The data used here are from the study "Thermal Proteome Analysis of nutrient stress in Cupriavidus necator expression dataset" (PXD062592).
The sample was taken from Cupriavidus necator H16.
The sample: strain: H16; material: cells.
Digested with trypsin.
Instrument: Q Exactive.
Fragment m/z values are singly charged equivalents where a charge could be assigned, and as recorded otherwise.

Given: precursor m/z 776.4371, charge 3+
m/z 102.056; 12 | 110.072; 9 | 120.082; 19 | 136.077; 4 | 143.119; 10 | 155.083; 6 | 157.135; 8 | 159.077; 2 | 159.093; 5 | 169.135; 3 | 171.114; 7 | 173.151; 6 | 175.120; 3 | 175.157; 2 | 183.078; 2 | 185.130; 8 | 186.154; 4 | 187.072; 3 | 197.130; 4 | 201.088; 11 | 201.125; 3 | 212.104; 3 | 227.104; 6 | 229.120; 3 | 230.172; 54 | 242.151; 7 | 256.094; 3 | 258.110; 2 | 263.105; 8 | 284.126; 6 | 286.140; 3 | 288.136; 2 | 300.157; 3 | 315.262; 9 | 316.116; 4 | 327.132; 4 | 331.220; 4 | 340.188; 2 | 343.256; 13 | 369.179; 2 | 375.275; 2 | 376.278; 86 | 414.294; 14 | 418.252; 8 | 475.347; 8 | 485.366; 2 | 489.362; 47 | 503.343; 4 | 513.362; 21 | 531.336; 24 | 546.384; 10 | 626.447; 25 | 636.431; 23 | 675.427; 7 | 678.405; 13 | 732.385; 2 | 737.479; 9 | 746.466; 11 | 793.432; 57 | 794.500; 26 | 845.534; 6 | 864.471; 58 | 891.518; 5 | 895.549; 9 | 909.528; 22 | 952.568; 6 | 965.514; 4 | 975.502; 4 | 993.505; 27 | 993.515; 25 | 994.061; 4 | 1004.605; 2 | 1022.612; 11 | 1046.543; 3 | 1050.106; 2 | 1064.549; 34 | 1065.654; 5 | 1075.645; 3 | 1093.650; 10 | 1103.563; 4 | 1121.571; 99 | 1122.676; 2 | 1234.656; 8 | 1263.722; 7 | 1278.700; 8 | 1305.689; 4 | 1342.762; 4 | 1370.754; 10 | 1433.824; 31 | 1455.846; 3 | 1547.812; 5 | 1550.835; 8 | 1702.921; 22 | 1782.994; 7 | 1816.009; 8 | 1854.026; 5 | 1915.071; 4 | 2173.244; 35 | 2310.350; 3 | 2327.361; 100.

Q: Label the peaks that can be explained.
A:
ion	m/z
y1 +K[+229.1629]	376.28
y2 +I	489.36
y3 +F	636.43
y4 +T	737.48
y5 +G	794.50
y6 +D	909.53
y7 +L	1022.61
y8 +A	1093.65
b1 +[+229.1629]-T	331.22
b2 +S	418.25
b3 +I	531.34
b4 +F	678.41
b5 +D	793.43
b6 +A	864.47
b7 +E	993.51
b8 +A	1064.55
b9 +G	1121.57
b10 +I	1234.66
b11 +A	1305.69
y6-H2O	891.52
y7-H2O	1004.61
y8-H2O	1075.65
b7-H2O	975.50
b8-H2O	1046.54
b9-H2O	1103.56
a3	503.34
a7	965.51
int. GI-CO	143.12
int. IA-CO	157.14
int. GT	159.08
int. GI	171.11
int. AE-H2O	183.08
int. IA	185.13
int. DA	187.07
int. AE	201.09
int. SI	201.13
int. LD	229.12
int. AGI	242.15
int. EAG	258.11
int. FD	263.11
int. LDG	286.14
int. ALD	300.16
int. DAE	316.12
imm. E	102.06
imm. F	120.08
intact tag	230.17

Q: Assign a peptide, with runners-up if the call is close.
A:
1. [+229.1629]-TSIFDAEAGIALDGTFIK[+229.1629] | 99%

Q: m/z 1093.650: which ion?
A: At m/z 1093.650 the ion is y8, which denotes the last 8 residues (ALDGTFIK), charge 1+.

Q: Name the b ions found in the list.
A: b1, b2, b3, b4, b5, b6, b7, b8, b9, b10 and b11.

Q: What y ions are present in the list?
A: y1, y2, y3, y4, y5, y6, y7 and y8.

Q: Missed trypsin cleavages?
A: It has none.